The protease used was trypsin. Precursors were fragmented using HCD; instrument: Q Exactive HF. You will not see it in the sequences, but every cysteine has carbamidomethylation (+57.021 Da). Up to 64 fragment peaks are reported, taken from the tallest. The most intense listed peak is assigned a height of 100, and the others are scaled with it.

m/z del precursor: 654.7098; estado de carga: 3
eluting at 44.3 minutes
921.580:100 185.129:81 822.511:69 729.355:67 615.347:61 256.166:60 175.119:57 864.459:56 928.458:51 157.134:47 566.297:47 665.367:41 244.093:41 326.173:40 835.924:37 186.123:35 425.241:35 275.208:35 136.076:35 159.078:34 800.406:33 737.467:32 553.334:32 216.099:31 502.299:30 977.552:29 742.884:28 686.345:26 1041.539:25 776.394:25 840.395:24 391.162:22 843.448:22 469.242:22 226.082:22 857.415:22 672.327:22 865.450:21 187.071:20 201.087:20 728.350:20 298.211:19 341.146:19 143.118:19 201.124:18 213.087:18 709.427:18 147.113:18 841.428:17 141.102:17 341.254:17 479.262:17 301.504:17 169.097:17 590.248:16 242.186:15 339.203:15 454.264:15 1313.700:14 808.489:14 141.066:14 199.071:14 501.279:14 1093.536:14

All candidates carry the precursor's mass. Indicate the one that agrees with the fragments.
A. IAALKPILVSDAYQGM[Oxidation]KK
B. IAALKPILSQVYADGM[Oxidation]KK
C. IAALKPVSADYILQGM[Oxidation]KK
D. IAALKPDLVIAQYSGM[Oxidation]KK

IAALKPDLVIAQYSGM[Oxidation]KK, option D.

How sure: confident
Peak annotations:
m/z 147.113: y1
m/z 275.208: y2
m/z 479.262: y4
m/z 566.297: y5
m/z 729.355: y6
m/z 857.415: y7
m/z 928.458: y8
m/z 1041.539: y9
m/z 185.129: b2
m/z 256.166: b3
m/z 709.427: b7
m/z 822.511: b8
m/z 921.580: b9
m/z 502.299: y5-CH4SO
m/z 665.367: y6-CH4SO
m/z 840.395: y7-NH3
m/z 864.459: y8-CH4SO
m/z 157.134: a2
m/z 326.173: PDL internal
m/z 425.241: PDLV internal
m/z 454.264: LKPD internal
m/z 136.076: Imm-Y